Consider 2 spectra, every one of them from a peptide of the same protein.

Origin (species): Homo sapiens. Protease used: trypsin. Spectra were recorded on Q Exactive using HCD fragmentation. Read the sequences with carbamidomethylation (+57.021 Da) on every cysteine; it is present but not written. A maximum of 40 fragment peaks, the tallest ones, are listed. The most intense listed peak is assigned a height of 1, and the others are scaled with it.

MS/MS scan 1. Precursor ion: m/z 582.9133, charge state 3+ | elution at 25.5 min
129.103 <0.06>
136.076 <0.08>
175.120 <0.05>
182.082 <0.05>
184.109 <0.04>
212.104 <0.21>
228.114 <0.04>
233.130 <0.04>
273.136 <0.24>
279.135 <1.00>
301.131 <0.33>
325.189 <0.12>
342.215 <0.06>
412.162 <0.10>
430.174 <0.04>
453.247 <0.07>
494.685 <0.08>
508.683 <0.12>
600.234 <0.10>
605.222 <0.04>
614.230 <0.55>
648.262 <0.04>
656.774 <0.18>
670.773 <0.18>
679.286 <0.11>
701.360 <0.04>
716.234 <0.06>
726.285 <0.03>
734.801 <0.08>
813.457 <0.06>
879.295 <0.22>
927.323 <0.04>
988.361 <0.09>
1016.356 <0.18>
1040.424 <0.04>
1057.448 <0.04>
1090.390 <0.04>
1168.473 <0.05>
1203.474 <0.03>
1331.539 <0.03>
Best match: HYECSSDHPNLQPY - 99%
Explained peaks: 136.076 [Imm-Y]; 182.082 [y1+]; 184.109 [int. PN-CO]; 212.104 [int. PN]; 273.136 [a2+]; 279.135 [y2+]; 301.131 [b2+]; 325.189 [int. PNL]; 412.162 [b3-H2O+]; 430.174 [b3+]; 453.247 [int. PNLQ]; 508.683 [b8++]; 605.222 [b10-H2O++]; 614.230 [b10++]; 670.773 [b11++]; 726.285 [b12-NH3++]; 734.801 [b12++]; 879.295 [b7+]; 988.361 [a8+]; 1016.356 [b8+]

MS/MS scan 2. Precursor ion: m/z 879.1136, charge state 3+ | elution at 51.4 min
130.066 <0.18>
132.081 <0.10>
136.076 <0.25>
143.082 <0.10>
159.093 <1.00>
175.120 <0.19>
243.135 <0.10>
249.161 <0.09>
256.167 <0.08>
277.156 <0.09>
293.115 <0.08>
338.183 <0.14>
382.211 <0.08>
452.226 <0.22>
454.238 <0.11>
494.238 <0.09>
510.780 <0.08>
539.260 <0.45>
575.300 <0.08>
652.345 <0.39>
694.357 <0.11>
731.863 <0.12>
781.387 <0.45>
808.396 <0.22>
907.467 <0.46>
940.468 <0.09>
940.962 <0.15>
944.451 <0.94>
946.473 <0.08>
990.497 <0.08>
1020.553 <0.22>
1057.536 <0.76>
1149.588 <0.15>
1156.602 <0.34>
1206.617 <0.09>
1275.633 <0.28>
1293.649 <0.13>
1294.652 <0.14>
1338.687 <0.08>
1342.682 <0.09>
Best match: NEIHSLNVLEGSWVLYELSNYR - 99%
Explained peaks: 136.076 [Imm-Y]; 159.093 [Imm-W]; 175.120 [y1+]; 243.135 [int. EI]; 249.161 [int. LY-CO]; 277.156 [int. LY]; 293.115 [int. YE]; 338.183 [y2+]; 452.226 [y3+]; 454.238 [b8++]; 494.238 [b4+]; 510.780 [b9++]; 539.260 [y4+]; 575.300 [b10++]; 652.345 [y5+]; 694.357 [b6+]; 781.387 [y6+]; 808.396 [b7+]; 907.467 [b8+]; 944.451 [y7+]; 1020.553 [b9+]; 1057.536 [y8+]; 1149.588 [b10+]; 1156.602 [y9+]; 1206.617 [b11+]; 1275.633 [b12-H2O+]; 1293.649 [b12+]; 1294.652 [b12+ iso1]; 1342.682 [y10+]

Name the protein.
Gamma-crystallin D (CRYGD, P07320).

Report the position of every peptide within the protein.
HYECSSDHPNLQPY (16-29), NEIHSLNVLEGSWVLYELSNYR (119-140).

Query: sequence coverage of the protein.
36 of the 174 residues, or 21%.